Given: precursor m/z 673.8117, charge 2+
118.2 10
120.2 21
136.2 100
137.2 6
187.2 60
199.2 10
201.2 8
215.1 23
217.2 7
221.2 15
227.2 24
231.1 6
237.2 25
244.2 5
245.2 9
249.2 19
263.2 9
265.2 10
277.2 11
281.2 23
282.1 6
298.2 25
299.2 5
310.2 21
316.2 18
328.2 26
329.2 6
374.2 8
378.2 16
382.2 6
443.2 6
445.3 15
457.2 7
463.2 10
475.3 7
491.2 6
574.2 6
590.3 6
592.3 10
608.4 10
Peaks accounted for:
118.2	y1 +V
281.2	y2 +Y
382.2	y3 +T
608.4	y5 +PE
215.1	b2 +DV
316.2	b3 +T
463.2	b4 +F
592.3	b5 +E
263.2	y2-H2O
590.3	y5-H2O
298.2	b3-H2O
445.3	b4-H2O
574.2	b5-H2O
187.2	a2
120.2	immonium F
136.2	immonium Y
First choice: DVTFEFPETYV [99%]
PTMs: none
Theoretical neutral mass: 1345.6078 Da
Mass error: +0.8 ppm
Explained intensity: 56%
Bonds covered: 8 of 10
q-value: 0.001
Protein: 40S ribosomal protein S7 (552564, A0A7M7RB16)
Position in protein: 204-214
Organism: Apis mellifera
Measured neutral mass: 1345.609 Da
Residues the ladder does not order: D1-V2, P7-E8

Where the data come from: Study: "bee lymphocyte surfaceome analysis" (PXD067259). The sample was taken from Apis mellifera. The digestion used trypsin. Data were collected with HCD fragmentation on Orbitrap Exploris 240. Fragment masses are of low resolution, good to about 0.5 m/z.